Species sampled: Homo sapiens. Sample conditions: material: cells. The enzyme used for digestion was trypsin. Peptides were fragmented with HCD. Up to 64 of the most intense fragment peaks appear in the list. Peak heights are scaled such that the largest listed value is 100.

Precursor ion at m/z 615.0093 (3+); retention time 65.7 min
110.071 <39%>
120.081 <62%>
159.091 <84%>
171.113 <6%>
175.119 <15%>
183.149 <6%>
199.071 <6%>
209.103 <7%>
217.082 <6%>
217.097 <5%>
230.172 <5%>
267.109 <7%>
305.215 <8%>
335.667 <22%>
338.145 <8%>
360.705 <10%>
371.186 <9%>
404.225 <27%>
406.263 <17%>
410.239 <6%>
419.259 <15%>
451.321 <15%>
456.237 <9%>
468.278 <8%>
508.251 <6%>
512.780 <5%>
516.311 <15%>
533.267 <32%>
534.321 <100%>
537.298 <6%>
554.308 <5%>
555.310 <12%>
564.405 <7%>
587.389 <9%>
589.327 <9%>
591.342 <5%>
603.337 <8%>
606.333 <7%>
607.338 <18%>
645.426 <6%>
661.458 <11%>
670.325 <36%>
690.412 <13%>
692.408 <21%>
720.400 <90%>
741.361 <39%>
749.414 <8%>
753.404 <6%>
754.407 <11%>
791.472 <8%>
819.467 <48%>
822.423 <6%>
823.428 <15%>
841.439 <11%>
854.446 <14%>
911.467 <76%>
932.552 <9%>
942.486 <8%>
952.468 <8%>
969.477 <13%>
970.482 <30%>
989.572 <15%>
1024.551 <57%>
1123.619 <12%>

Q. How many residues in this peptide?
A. The peptide has 14 residues.

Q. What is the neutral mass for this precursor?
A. Subtract 1.00728 from the m/z and multiply the result by 3: 1842.006 Da.

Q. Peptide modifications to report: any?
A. Yes. Reportable: a TMTpro tag on the N-terminus.

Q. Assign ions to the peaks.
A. 175.119 (y1+ +R), 404.225 (y4+ +AAS), 533.267 (y5+ +E), 670.325 (y6+ +H), 335.667 (y6++), 741.361 (y7+ +A), 371.186 (y7++), 854.446 (y8+ +L), 911.467 (y9+ +G), 456.237 (y9++), 1024.551 (y10+ +I), 512.780 (y10++), 1123.619 (y11+ +V), 406.263 (b1+ +[+304.2071]-T), 534.321 (b2+ +Q), 720.400 (b3+ +W), 819.467 (b4+ +V), 932.552 (b5+ +I), 989.572 (b6+ +G), 516.311 (b2-H2O+), 692.408 (a3+), 791.472 (a4+), 171.113 (IG internal), 209.103 (AH internal), 267.109 (HE internal), 338.145 (AHE internal), 110.071 (immonium H), 159.091 (immonium W), 305.215 (cleaved tag)

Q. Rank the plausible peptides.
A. [+304.2071]-TQWVIGLAHEAASR (confidence 99%)

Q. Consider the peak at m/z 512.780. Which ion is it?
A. It is y10++ at m/z 512.780: the last 10 residues (IGLAHEAASR), charge 2+.

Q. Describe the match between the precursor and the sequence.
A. The m/z calculates to 615.0097, so the error is -0.7 ppm.